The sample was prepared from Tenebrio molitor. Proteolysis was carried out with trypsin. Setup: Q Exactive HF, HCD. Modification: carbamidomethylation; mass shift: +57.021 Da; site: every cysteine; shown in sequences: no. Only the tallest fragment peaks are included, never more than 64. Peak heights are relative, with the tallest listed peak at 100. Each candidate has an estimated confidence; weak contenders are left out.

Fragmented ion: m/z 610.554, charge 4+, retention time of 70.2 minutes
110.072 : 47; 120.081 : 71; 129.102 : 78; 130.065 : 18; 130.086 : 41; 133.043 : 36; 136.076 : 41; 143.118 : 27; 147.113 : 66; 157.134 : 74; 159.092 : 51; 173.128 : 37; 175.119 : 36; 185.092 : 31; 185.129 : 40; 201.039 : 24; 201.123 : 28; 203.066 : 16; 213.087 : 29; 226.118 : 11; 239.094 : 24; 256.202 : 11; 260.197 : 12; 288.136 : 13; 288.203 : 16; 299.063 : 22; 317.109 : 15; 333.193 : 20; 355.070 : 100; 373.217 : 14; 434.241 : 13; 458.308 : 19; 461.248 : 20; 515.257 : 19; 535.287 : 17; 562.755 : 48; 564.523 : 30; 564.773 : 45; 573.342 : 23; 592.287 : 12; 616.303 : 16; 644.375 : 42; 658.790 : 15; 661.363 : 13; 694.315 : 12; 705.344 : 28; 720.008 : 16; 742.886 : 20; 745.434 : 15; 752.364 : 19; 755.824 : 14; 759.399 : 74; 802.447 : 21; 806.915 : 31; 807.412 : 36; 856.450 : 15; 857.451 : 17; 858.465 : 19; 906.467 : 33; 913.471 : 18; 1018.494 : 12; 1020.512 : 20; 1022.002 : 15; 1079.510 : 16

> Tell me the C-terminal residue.
Lysine (K)

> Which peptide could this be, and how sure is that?
1. LAPDGCNVQYRPEHGPLTTWK, firm, 99%

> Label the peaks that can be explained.
m/z 110.07: Imm-H
m/z 129.10: y1-H2O
m/z 130.09: y1-NH3
m/z 133.04: Imm-C(cam)
m/z 136.08: Imm-Y
m/z 147.11: y1
m/z 157.13: a2
m/z 159.09: Imm-W
m/z 185.13: b2
m/z 333.19: y2
m/z 373.22: y6^2
m/z 434.24: y3
m/z 461.25: y8-H2O^2
m/z 535.29: y4
m/z 564.52: y19^4
m/z 564.77: y19^4 iso1
m/z 720.01: y18^3
m/z 742.89: y12^2
m/z 752.36: y19^3
m/z 802.45: y7
m/z 806.92: y13^2
m/z 807.41: y13^2 iso1
m/z 856.45: y14^2
m/z 913.47: y15^2
m/z 1022.00: y17^2
m/z 1079.51: y18^2